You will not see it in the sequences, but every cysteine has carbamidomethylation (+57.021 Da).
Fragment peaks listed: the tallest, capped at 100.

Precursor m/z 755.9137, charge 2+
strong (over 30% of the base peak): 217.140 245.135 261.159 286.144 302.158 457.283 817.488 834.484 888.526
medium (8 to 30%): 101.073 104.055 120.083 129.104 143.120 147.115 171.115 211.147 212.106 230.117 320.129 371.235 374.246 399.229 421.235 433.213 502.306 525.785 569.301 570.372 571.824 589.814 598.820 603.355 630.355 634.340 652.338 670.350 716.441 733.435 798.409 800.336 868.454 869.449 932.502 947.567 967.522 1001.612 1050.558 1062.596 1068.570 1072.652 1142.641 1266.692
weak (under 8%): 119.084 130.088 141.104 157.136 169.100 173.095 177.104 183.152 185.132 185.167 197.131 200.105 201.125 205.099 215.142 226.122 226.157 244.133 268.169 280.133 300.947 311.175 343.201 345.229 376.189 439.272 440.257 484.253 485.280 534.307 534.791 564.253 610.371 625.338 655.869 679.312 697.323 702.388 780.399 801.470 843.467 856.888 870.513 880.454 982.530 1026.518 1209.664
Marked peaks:
  147.115 y1
  261.159 y2
  457.283 y4
  570.372 y5
  733.435 y6
  834.484 y7
  947.567 y8
  1062.596 y9
  1209.664 y10
  1266.692 y11
  245.135 b2
  302.158 b3
  564.253 b5
  129.104 y1-H2O
  130.088 y1-NH3
  244.133 y2-NH3
  343.201 y3-NH3
  439.272 y4-H2O
  440.257 y4-NH3
  625.338 y11-NH3++
  217.140 a2
  311.175 internal PVN
  320.129 internal GFD
  376.189 internal FDI
  433.213 internal LGFD
  104.055 immonium M
  120.083 immonium F
Peptide call: MLGFDITYLPVNK
Confidence: firm
PTMs: none
Theoretical neutral mass: 1509.7901 Da
Precursor error: +15.0 ppm
Bonds covered: 10 of 12
Residues whose order the peaks leave open: M1-L2, P10-V11
Further peaks fit a co-eluting peptide: AVDLPKEDVTQAIATLTQLNK [z=3] - b2 171.115, b3 286.144, y3 374.246, b4 399.229, y4 502.306, y5 603.355, y6 716.441, y7 817.488, b8 868.454, y8 888.526, b9 967.522, y9 1001.612, b10 1068.570, y10 1072.652

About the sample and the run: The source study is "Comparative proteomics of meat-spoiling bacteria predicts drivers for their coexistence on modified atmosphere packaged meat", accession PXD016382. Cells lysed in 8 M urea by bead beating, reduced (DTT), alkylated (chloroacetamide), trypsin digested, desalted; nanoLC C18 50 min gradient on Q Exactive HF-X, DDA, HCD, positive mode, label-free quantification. Sample details: material: bacterial cells; medium: meat simulation medium; time: exponential growth phase. Proteins were cut into peptides with trypsin. MS/MS on Q Exactive HF-X, fragmentation by HCD.